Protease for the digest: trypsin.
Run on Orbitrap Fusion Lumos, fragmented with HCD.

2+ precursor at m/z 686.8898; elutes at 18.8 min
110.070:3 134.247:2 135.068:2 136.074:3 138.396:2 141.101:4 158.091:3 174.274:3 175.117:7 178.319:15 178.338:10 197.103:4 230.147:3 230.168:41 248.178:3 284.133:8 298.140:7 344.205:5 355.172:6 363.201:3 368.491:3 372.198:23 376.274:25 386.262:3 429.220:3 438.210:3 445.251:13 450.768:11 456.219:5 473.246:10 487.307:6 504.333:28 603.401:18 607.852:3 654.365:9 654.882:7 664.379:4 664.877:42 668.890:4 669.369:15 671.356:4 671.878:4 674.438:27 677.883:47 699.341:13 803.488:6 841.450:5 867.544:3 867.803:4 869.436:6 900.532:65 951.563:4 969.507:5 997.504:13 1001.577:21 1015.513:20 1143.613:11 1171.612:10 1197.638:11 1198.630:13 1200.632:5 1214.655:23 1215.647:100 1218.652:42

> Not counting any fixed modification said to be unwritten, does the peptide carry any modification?
Yes. To report: a TMT 6/10/11-plex tag on K11.

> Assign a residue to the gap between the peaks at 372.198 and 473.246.
Here the gap is 101.048, a match for threonine (T) with its residue mass of 101.048.

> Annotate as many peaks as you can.
- y1, 376.27
- y2, 504.33
- y3, 603.40
- y4, 674.44
- y6, 900.53
- y6^2+, 450.77
- y7, 1001.58
- y9^2+, 607.85
- b4, 372.20
- b5, 473.25
- b7, 699.34
- b9, 869.44
- b10, 997.50
- y2-NH3, 487.31
- b4-NH3, 355.17
- b5-NH3, 456.22
- a4, 344.21
- a5, 445.25
- a9, 841.45
- a10, 969.51
- precursor-H2O^2+, 677.88
- int. PEA, 298.14
- tag ion, 230.17

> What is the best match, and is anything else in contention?
ASGRTPEAVQK[+229.1629] (99%)